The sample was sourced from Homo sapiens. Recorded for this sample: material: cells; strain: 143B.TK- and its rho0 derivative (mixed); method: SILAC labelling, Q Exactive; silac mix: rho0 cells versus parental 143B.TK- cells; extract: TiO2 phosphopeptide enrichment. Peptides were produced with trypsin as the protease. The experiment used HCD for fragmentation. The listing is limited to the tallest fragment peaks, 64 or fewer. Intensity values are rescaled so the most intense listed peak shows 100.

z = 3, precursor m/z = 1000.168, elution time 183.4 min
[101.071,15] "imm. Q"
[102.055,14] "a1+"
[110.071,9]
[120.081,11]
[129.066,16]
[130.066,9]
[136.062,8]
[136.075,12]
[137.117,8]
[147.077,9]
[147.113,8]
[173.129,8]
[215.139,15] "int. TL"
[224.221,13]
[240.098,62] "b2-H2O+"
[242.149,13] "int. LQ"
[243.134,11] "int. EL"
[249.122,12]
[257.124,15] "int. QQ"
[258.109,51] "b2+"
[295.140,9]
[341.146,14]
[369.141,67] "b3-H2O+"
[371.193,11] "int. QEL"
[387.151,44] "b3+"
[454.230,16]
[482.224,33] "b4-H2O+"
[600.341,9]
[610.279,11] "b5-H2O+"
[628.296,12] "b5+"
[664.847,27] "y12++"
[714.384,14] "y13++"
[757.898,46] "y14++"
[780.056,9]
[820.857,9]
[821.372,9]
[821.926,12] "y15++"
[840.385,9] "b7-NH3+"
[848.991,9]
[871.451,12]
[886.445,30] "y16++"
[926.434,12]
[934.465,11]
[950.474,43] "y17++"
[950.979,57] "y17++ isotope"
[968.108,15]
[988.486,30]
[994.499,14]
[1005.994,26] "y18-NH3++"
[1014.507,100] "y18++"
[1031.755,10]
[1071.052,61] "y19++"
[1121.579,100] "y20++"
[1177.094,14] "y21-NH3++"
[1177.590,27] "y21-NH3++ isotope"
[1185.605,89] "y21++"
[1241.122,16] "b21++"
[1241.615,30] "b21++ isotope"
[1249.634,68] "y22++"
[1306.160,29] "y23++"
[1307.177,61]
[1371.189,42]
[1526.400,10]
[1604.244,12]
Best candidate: EQELQQTLQQEQSVLDQLRGEAEAAR with an M+1 precursor
Certainty: probable
Modified residues: none
Elemental formula: C123H205N39O48
Share of listed intensity explained: 73%
Cleavages seen: 14 of 25
Source protein: Plectin (PLEC, Q15149)
Residues: 2199-2224
Organism: Homo sapiens
Measured neutral mass: 2997.482 Da (M+1 peak)